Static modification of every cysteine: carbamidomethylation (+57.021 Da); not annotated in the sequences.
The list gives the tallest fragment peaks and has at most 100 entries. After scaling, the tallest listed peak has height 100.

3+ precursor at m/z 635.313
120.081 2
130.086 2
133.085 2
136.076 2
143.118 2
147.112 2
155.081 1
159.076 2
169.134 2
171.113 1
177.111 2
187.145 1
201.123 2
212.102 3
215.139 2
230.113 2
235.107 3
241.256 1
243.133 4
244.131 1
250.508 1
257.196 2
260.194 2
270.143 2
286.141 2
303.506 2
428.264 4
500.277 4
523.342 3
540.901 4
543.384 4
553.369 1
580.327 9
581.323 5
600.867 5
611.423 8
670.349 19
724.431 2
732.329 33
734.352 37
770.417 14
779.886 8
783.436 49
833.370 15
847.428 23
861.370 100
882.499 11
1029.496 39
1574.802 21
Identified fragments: no ion series assigned
Rank 1: no confident match

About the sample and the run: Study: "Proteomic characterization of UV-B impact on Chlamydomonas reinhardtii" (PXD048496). The sample analysed here came from Chlamydomonas reinhardtii. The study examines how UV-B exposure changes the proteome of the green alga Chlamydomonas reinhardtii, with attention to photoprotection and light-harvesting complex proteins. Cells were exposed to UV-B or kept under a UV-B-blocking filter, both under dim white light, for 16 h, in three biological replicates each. Enzyme used for proteolysis: trypsin. Acquisition instrument: Q Exactive HF.